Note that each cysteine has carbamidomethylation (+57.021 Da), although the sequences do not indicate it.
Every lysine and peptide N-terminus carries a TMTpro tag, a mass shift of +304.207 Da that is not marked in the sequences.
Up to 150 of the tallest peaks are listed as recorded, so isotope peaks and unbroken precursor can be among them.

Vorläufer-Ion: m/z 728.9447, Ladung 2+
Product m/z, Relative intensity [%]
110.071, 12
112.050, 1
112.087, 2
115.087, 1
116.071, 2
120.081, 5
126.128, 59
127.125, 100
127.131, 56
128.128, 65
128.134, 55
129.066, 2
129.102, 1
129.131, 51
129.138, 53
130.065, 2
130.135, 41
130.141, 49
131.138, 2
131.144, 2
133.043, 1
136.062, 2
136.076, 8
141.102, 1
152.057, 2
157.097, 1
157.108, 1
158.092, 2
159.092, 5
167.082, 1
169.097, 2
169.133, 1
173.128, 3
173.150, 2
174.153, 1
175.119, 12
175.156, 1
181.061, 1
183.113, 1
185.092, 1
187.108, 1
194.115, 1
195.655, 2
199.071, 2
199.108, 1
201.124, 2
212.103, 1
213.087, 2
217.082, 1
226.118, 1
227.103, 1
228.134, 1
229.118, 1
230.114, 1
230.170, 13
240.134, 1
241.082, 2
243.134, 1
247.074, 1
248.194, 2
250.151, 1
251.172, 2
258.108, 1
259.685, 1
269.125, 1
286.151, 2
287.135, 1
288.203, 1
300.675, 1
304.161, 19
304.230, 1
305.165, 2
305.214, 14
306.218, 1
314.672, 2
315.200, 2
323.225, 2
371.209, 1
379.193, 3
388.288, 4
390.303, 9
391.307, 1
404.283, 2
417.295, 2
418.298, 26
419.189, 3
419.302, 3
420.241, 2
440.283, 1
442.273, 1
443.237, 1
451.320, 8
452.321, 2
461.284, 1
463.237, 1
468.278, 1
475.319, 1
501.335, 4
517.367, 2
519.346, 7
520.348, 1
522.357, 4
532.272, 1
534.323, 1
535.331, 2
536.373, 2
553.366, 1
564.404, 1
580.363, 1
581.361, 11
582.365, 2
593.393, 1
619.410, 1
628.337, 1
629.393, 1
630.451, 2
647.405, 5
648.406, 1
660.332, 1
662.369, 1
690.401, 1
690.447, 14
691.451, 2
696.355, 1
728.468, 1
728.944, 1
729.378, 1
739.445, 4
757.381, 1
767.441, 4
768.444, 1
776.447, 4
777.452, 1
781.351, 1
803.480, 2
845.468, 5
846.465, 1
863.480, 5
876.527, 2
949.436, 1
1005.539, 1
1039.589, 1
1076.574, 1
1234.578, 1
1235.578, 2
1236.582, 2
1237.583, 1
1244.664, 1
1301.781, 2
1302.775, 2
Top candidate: IYWPAAK (prob. 99%)
Calculated mass: 1455.8735 Da
Precursor error: +0.9 ppm
Explained intensity: 74%
Bonds covered: 6 of 6
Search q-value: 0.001
Order taken from the database: none
Fragment matches:
y1	451.320
y2	522.357
y3	593.393
y4	690.447
y5	876.527
y6	1039.589
b1	418.298
b2	581.361
b3	767.441
a1	390.303
a2	553.366
a3	739.445
precursor²⁺	728.944
int. PAA	240.134
imm. Y	136.076
imm. W	159.092
intact tag	305.214
tag reporter	126.128
tag reporter	127.125
tag reporter	127.131
tag reporter	128.128
tag reporter	128.134
tag reporter	129.131
tag reporter	129.138
tag reporter	130.135
tag reporter	130.141
tag reporter	131.138
tag reporter	131.144
intact tag iso1	306.218
a1 iso1	391.307
b1 iso1	419.302
y1 iso1	452.321
b2 iso1	582.365
y4 iso1	691.451
b3 iso1	768.444

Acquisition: In terms of species, the sample is from Homo sapiens. The proteins had been digested by trypsin. Fragmentation was carried out by HCD, with Orbitrap Exploris 480 as the instrument.